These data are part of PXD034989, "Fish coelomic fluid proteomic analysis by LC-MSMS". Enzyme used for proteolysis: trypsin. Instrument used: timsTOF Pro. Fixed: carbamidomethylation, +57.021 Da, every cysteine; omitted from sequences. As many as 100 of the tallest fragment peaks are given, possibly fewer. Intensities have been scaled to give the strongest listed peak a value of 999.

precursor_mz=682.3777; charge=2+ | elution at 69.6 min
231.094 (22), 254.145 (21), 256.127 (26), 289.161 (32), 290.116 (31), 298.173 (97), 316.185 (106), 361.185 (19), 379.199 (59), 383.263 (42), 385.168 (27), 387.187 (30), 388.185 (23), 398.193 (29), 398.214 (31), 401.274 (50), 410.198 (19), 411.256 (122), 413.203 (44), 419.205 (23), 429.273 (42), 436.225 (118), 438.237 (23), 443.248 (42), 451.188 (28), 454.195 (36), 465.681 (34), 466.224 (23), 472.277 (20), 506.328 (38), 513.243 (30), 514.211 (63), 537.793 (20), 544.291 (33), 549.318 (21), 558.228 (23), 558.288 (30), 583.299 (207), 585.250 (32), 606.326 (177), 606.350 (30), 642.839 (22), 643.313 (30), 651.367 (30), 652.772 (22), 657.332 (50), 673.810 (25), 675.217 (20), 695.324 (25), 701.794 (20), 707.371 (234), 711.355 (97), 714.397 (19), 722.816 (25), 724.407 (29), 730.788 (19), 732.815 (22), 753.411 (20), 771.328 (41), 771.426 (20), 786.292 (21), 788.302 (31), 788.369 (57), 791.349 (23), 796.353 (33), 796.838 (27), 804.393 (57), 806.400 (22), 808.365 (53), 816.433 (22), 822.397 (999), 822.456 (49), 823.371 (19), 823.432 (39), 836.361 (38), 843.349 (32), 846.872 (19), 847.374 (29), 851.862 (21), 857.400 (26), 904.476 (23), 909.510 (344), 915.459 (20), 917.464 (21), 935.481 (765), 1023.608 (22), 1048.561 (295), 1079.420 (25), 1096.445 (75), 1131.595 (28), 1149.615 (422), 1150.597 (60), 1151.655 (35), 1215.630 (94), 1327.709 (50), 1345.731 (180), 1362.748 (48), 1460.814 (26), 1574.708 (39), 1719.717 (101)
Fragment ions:
y3+ +MTK	379.199
y4+ +G	436.225
y6+ +GI	606.326
y7+ +T	707.371
y8+ +D	822.397
y9+ +I	935.481
y10+ +L	1048.561
y11+ +T	1149.615
b3+ +TLT	316.185
b4+ +L	429.273
y3-H2O+	361.185
y8-H2O+	804.393
y9-H2O+	917.464
y11-H2O+	1131.595
b3-H2O+	298.173
b4-H2O+	411.256
a4+	401.274
int. GMT	290.116
int. IDTG	387.187
int. TLID	443.248
Sequences that fit:
#1 TLTLIDTGIGMTK (prob. 50%)
#2 TLTIIDTGIGMTK (prob. 50%)